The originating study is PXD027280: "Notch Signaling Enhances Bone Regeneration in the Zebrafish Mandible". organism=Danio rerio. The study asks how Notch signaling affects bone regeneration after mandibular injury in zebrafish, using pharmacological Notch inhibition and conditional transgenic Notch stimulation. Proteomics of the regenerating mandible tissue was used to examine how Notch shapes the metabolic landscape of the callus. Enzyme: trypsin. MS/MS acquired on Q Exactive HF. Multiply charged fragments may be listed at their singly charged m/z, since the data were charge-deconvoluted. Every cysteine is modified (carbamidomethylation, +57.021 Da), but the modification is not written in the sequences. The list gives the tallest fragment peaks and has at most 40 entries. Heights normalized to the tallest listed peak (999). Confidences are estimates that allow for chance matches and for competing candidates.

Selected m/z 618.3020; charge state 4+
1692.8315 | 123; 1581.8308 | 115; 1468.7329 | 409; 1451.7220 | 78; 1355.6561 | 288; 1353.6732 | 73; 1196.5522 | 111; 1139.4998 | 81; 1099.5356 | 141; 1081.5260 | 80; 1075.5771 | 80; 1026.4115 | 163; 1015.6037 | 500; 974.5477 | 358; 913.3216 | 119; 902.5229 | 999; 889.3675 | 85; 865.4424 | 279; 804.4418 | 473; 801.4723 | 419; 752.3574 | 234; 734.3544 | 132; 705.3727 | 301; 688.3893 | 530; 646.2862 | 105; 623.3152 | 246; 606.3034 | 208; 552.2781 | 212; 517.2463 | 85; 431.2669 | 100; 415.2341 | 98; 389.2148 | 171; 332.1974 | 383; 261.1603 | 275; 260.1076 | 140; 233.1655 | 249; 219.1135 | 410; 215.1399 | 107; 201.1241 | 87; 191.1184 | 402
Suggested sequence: unknown
Precursor neutral mass: 2469.179 Da